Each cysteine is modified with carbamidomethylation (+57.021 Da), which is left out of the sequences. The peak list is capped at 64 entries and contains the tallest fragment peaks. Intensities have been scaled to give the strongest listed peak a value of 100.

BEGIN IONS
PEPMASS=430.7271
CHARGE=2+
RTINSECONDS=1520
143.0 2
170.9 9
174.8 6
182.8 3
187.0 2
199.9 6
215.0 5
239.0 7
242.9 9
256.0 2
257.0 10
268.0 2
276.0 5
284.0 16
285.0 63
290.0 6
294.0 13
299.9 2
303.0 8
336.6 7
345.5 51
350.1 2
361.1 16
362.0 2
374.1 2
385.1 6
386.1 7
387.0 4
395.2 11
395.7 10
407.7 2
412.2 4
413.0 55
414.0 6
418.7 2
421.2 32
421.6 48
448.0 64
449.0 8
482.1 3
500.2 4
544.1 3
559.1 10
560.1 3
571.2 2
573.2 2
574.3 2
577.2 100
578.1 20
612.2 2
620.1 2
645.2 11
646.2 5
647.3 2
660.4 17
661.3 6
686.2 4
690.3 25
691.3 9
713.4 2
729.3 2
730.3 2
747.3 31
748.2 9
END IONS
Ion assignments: y1 +R = 174.8, y2 +D = 290.0, y3 +A = 361.1, y4 +S = 448.0, y5 +E = 577.2, y6 +I = 690.3, y6^2 = 345.5, y7 +G = 747.3, y7^2 = 374.1, b2 +LG = 170.9, b3 +I = 284.0, b4 +E = 413.0, b5 +S = 500.2, b6 +A = 571.2, b7 +D = 686.2, y5-18 = 559.1, b4-18 = 395.2, b5-18 = 482.1, a3 = 256.0, a4 = 385.1, p-18^2 = 421.6, y3 13C = 362.0, b4 13C = 414.0, y4 13C = 449.0, y5 13C = 578.1, y6 13C = 691.3, y7 13C = 748.2
Top hit: LGIESADR [0.99]
Chemical formula: C35H61N11O14
Theoretical neutral mass: 859.4399 Da
Bonds covered: 7 of 7
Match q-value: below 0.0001
Observed mass: 859.440 Da
Stretches of unproven order: none

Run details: Organism of origin: Rhizobium cf. leguminosarum. Sample conditions: material: whole cell lysate; treatment: sulfoquinovose. The protein sample was treated with trypsin for digestion. Acquired on LTQ Orbitrap Elite with CID. Fragment masses are of low resolution, good to about 0.5 m/z.